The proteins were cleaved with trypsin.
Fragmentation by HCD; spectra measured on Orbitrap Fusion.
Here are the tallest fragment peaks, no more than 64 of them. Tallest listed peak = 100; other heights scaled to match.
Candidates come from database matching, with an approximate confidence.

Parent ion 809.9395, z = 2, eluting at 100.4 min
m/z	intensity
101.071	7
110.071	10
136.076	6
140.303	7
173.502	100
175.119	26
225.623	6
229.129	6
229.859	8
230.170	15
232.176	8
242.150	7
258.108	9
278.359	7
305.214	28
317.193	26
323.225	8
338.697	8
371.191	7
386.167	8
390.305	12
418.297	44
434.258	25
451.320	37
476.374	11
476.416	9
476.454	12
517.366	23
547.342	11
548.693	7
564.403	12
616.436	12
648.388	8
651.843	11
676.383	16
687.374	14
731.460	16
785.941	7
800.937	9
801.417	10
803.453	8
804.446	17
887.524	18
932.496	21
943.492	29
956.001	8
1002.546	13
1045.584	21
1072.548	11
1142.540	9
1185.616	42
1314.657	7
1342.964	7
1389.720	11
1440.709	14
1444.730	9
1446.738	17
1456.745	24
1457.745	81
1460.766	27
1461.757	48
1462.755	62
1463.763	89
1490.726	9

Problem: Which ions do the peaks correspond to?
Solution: 101.071: imm(Q), 175.119: y1, 229.129: y2-NH3, 305.214: cleaved tag, 317.193: y3, 371.191: internal LEQ, 386.167: internal EQQ, 434.258: b1, 547.342: b2, 648.388: a3, 676.383: b3, 687.374: y6, 800.937: precursor-H2O++, 801.417: precursor-NH3++, 804.446: b4, 932.496: b5, 943.492: y8, 1045.584: b6, 1072.548: y9, 1185.616: y10

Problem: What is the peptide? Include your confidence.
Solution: [+304.2071]-ELEQQLQEAAR (confident, 99%)